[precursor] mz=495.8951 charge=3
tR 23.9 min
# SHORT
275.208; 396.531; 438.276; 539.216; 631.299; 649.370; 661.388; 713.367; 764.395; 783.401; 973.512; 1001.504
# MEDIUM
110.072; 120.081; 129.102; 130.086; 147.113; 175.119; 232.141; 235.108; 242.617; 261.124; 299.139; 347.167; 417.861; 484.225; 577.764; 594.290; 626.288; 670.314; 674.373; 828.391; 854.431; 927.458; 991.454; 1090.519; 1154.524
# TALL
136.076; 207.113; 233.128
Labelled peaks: 136.076 = immonium Y; 207.113 = a2; 233.128 = int(YP-CO); 129.102 = y1-H2O; 261.124 = int(YP); 991.454 = y7; 626.288 = y9^2; 927.458 = y7-CH4SO; 147.113 = y1; 235.108 = b2; 130.086 = y1-NH3; 417.861 = y9^3; 594.290 = y9-CH4SO^2; 577.764 = y8^2; 1090.519 = y8-CH4SO; 828.391 = y6; 1154.524 = y8; 713.367 = y5; 539.216 = int(PYYD); 764.395 = y6-CH4SO; 438.276 = y3; 275.208 = y2; 649.370 = y5-CH4SO
Ranking:
- AYPYYDM[Oxidation]QYKK (very high, 99%)
Mods: oxidation on M7
Theoretical neutral mass: 1484.6646 Da
Mass error: -0.8 ppm
Explained intensity: 74%
Precursor neutral mass: 1484.663 Da
Order taken from the database: A1-Y2, M7-Q8

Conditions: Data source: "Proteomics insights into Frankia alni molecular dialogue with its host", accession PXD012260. Derived from Frankia alni ACN14a. Recorded for this sample: strain: ACN14a. Digest: trypsin. Which instrument? Q Exactive.